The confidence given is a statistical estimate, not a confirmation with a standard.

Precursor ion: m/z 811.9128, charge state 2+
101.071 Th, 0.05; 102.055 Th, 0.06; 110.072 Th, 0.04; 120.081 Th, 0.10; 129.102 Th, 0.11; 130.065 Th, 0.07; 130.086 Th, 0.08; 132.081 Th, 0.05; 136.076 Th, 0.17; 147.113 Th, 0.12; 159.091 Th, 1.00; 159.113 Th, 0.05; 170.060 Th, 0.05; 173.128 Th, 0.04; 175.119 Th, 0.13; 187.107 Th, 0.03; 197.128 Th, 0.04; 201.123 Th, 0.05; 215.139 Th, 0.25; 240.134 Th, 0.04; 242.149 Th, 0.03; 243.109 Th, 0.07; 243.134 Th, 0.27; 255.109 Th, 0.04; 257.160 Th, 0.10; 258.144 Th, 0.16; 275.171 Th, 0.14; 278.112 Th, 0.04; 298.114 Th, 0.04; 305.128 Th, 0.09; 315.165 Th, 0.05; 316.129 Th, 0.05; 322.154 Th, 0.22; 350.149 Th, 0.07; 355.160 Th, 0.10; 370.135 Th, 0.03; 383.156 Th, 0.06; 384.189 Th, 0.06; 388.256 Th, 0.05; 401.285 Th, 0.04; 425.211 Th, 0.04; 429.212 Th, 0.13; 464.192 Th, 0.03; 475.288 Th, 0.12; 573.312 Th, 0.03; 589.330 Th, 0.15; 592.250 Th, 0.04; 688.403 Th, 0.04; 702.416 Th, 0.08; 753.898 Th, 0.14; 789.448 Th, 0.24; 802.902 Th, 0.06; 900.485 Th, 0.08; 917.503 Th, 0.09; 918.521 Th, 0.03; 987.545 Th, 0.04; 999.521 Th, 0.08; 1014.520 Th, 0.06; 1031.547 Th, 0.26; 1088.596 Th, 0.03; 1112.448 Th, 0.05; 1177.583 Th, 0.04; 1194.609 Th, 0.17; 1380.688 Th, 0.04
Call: LEWYNQSLNSIQK 99%
Elemental formula: C73H111N19O23; Calculated mass: 1621.8100 Da; Backbone bonds with an ion: 11 of 12; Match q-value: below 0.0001; Neutral mass: 1621.811 Da; Order taken from the database: L1-E2
Annotation: 147.113 [y_1] | 275.171 [y_2] | 388.256 [y_3] | 475.288 [y_4] | 589.330 [y_5] | 702.416 [y_6] | 789.448 [y_7] | 917.503 [y_8] | 1031.547 [y_9] | 1194.609 [y_10] | 1380.688 [y_11] | 243.134 [b_2] | 429.212 [b_3] | 129.102 [y_1-H2O] | 130.086 [y_1-NH3] | 257.160 [y_2-H2O] | 258.144 [y_2-NH3] | 900.485 [y_8-NH3] | 1014.520 [y_9-NH3] | 1177.583 [y_10-NH3] | 215.139 [a_2] | 802.902 [precursor-H2O++] | 173.128 [int. SL-CO] | 201.123 [int. SL] | 242.149 [int. IQ] | 243.109 [int. NQ] | 278.112 [int. YN] | 315.165 [int. SLN] | 316.129 [int. EW] | 322.154 [int. WY-CO] | 350.149 [int. WY] | 464.192 [int. WYN] | 592.250 [int. WYNQ] | 101.071 [immonium Q] | 102.055 [immonium E] | 136.076 [immonium Y] | 159.091 [immonium W]

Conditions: The sample was prepared from Drosophila melanogaster. Peptides were generated by digestion with trypsin. Acquired on Q Exactive with HCD.